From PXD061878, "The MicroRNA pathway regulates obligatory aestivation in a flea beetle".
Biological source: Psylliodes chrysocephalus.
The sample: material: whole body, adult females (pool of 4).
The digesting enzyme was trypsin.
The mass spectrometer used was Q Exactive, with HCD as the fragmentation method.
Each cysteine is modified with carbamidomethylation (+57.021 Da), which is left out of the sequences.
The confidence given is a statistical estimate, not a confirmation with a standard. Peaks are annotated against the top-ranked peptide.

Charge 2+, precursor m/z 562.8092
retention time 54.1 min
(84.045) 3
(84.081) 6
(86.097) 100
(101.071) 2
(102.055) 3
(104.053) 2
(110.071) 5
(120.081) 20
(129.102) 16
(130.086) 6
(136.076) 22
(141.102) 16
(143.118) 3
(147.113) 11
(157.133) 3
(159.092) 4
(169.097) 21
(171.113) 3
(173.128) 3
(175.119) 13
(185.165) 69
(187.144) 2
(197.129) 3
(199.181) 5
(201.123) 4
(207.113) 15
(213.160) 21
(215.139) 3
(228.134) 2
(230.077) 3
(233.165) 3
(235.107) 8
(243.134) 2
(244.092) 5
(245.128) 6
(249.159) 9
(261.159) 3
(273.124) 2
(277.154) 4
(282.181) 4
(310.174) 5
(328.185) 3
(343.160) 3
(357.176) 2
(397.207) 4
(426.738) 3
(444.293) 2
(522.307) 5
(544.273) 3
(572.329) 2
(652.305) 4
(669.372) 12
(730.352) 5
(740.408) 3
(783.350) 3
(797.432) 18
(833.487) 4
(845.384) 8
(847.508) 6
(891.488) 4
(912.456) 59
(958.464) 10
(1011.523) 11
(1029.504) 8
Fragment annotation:
imm. L/I	86.097
imm. F	120.081
int LS-CO	173.128
y1	175.119
a2	185.165
int LS	201.123
b2	213.160
int FL-CO	233.165
int DGA	244.092
int FL	261.159
b3-H2O	310.174
b3	328.185
int VDGA	343.160
y4	522.307
y5	669.372
y6	740.408
y7	797.432
y8	912.456
y9	1011.523
Ranking: {"IVDGAFFLSR": "99%"}
Theoretical neutral mass: 1123.6026 Da; Precursor error: +1.1 ppm; Backbone bonds with an ion: 7 of 9; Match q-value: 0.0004; Species: Psylliodes chrysocephalus